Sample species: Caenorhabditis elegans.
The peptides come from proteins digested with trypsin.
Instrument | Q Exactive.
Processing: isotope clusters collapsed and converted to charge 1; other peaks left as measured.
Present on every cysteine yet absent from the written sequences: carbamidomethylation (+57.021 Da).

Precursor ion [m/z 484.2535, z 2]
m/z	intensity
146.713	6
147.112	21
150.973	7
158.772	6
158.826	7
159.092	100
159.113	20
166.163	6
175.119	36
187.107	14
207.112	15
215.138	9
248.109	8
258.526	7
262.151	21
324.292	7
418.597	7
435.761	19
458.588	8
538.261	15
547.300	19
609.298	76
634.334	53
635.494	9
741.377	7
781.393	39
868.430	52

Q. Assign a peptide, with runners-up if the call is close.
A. VSFSWVSR
Probability: 99%

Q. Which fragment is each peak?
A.
159.092 → immonium W
159.113 → a2
175.119 → y1
187.107 → b2
262.151 → y2
547.300 → y4
634.334 → y5
781.393 → y6
868.430 → y7

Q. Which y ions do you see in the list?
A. y1, y2, y4, y5, y6 and y7.

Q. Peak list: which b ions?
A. b2.

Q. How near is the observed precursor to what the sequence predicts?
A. We calculate m/z 484.2534, so the error is +0.1 ppm.